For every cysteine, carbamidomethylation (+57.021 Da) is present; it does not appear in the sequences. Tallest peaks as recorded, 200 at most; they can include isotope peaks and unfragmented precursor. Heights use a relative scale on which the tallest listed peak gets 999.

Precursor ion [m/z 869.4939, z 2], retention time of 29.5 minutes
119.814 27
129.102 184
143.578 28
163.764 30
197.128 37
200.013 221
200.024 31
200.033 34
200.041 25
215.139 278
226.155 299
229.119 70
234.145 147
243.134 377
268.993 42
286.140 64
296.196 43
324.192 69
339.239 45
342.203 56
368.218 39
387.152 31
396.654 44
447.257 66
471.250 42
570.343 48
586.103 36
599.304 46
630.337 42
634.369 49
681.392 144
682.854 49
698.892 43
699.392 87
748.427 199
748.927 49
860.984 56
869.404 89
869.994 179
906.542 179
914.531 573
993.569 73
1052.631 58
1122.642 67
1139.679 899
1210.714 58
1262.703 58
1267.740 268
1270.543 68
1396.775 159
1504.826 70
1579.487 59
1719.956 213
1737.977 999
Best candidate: ELVEGAPKPLKENVSK
Est. probability: 0.99
Modifications: none | Monoisotopic mass: 1736.9672 Da | Intensity explained: 75% | Cleavages seen: 8 of 15 | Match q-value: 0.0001 | Neutral mass: 1736.973 Da
Marked peaks: 1737.977 parent, 1139.679 y10, 914.531 y8, 243.134 b2, 226.155 PK internal, 215.139 a2, 1267.740 y12, 748.427 y14 2+, 129.102 y1-H2O, 1396.775 y13, 234.145 y2, 681.392 PLKENV internal, 229.119 VE internal, 1504.826 b14, 324.192 b3-H2O, 1122.642 y10-NH3, 447.257 y4, 286.140 VEG internal, 1210.714 y11, 860.984 parent-NH3 2+, 342.203 b3, 748.927 y14 2+ iso1, 634.369 y12 2+, 570.343 y10 2+, 599.304 b6, 339.239 KPL internal, 698.892 y13 2+, 471.250 b4

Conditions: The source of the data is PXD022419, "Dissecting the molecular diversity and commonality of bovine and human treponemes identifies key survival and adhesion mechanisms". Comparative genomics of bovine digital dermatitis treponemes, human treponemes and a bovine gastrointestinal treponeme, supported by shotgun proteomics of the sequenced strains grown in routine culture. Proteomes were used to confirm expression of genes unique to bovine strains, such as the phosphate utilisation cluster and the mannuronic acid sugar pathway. Experimental condition: organism: Treponema phagedenis; material: cell pellet. Proteins were proteolysed with trypsin. MS/MS acquired on Q Exactive.